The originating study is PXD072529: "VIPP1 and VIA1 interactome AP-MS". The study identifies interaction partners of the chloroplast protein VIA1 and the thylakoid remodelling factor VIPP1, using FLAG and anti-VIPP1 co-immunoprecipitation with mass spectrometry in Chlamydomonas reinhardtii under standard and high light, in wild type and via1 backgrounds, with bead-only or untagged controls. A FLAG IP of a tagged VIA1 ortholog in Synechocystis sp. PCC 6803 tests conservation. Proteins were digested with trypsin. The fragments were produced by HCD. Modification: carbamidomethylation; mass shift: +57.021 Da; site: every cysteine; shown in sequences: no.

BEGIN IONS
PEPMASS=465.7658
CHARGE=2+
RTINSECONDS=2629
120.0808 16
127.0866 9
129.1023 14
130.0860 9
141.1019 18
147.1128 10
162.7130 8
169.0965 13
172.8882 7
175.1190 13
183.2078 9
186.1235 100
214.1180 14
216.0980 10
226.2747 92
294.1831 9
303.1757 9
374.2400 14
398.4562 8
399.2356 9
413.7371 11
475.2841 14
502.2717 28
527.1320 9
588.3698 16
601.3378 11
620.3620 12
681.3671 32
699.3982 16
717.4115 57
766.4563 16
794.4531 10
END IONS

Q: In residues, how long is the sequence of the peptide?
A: 8 residues long.

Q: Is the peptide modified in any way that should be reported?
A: No reportable modification.

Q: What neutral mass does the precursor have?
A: By the relation M = (m/z − 1.00728) × 2, M is 929.517 Da.

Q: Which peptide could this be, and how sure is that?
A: NVELTNIK
Confidence: 0.99

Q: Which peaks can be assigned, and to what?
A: 186.12 = a2, 717.41 = y6, 699.40 = y6-H2O, 588.37 = y5, 129.10 = y1-H2O, 475.28 = y4, 214.12 = b2, 374.24 = y3, 147.11 = y1, 216.10 = TN internal, 130.09 = y1-NH3

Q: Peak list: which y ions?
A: y1, y3, y4, y5 and y6.

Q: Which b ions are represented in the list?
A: b2.

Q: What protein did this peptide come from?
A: CBM20 domain-containing protein (CHLRE_03g183300v5, A0A2K3DXV4, Chlamydomonas reinhardtii), residues 193 to 200.